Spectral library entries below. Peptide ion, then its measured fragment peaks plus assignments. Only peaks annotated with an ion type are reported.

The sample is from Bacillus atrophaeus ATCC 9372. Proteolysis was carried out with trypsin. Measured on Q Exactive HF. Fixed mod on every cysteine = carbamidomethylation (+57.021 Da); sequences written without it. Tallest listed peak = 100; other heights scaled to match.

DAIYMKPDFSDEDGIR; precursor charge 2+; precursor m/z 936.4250
	{136.0752, 7} imm(Y)
	{175.1188, 9} y1
	{187.0712, 6} b2
	{260.1425, 11} internal-MK
	{267.1135, 4} internal-YM-CO
	{272.1604, 7} a3
	{295.1087, 4} internal-YM
	{300.1551, 39} b3
	{345.2230, 26} y3
	{423.2073, 4} internal-YMK
	{463.2174, 26} b4
	{566.2603, 4} a5
	{589.2927, 8} y5
	{594.2573, 5} b5
	{639.7979, 5} y11++
	{786.8580, 5} y13++
	{787.3560, 5} y13++ 13C
	{791.3493, 5} y7
	{938.4176, 11} y8
	{1053.4454, 5} y9
	{1133.4705, 3} y10-NH3
	{1150.4999, 100} y10
	{1409.6268, 12} y12
Match confidence: very high

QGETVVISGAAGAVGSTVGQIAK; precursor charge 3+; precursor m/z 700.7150
	{147.1127, 16} y1
	{200.1020, 10} internal-GAA
	{218.1488, 12} y2
	{242.1488, 11} internal-QI
	{331.2338, 10} y3
	{497.2368, 9} b5-H2O
	{515.2453, 10} b5
	{516.3132, 29} y5
	{596.3026, 11} b6-H2O
	{597.2918, 13} b6-NH3
	{614.3124, 22} b6
	{615.3771, 14} y6
	{709.3805, 11} b7-H2O
	{716.4217, 13} y7
	{727.3945, 12} b7
	{803.4592, 23} y8
	{860.4819, 100} y9
	{871.4434, 10} b9
	{925.4569, 9} b10-NH3
	{942.4776, 15} b10
	{959.5471, 36} y10
	{1070.5490, 10} b12
	{1087.6034, 24} y12
	{1141.5743, 11} b13
Match confidence: very high